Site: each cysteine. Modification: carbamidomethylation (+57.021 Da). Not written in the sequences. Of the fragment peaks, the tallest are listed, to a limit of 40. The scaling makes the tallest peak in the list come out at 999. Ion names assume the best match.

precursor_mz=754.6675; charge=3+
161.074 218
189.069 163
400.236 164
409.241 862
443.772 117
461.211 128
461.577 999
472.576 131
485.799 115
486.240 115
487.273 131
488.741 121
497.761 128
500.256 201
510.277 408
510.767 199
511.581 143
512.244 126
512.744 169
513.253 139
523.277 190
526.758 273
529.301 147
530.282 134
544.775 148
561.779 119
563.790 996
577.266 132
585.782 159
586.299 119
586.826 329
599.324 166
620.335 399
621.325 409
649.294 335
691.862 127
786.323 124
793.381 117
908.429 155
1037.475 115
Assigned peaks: 621.325 [y(5)] | 586.299 [y(11)^2+] | 793.381 [y(16)^2+] | 908.429 [y(18)^2+ +TE] | 1037.475 [y(20)^2+ +EE] | 189.069 [b(2) +GM] | 161.074 [a(2)]
Ranking: {"GMEETEGTNAAHGEAGVPYVDK": 0.60}

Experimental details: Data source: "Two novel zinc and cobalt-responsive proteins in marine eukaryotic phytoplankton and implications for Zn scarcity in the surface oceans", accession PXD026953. Conditions of this sample: organism: Thalassiosira pseudonana; strain: CCMP1335; material: whole cells; treatment: zinc added (no cobalt); time: log phase; medium: EDTA-buffered trace metal seawater medium. The peptides come from proteins digested with trypsin. For these measurements the instrument was Q Exactive.